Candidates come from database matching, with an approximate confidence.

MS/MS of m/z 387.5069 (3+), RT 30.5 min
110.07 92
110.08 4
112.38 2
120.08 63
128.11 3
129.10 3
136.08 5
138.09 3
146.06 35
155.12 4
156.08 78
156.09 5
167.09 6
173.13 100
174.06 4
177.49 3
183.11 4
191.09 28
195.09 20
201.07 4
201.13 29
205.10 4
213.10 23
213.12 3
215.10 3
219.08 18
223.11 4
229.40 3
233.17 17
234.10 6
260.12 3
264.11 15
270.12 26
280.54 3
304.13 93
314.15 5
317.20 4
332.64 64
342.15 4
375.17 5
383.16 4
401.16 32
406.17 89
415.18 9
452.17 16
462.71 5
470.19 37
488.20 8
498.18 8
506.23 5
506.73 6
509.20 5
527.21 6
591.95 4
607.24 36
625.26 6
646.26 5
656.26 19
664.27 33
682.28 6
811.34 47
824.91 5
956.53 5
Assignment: MSIFGHSMGGH (confidence 99%)
PTMs: none; Calculated monoisotopic mass: 1159.4903 Da; Precursor error: +7.4 ppm; Share of listed intensity explained: 81%; Protein's organism: Homo sapiens; Precursor neutral mass: 1159.499 Da; Order taken from the database: M1-S2
Assignments:
| m/z | ion |
|---|---|
| 173.13 | SI-CO internal |
| 304.13 | y6-H2O++ |
| 110.07 | Imm-H |
| 406.17 | y8-H2O++ |
| 156.08 | y1 |
| 332.64 | y7-H2O++ |
| 120.08 | Imm-F |
| 811.34 | y8-H2O |
| 470.19 | y5-H2O |
| 607.24 | y6-H2O |
| 664.27 | y7-H2O |
| 401.16 | y4 |
| 201.13 | SI internal |
| 191.09 | a2 |
| 270.12 | y3 |
| 213.10 | y2 |
| 195.09 | y2-H2O |
| 219.08 | b2 |
| 415.18 | y8++ |
| 488.20 | y5 |
| 625.26 | y6 |
| 682.28 | y7 |
| 506.73 | y10-H2O++ 13C |
| 506.23 | y10-H2O++ |
| 462.71 | y9-H2O++ |
| 314.15 | b3-H2O |
| 183.11 | SI-H2O internal |
| 201.07 | b2-H2O |
| 205.10 | FG internal |

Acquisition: Origin (species): Homo sapiens. Fragmentation was done with HCD.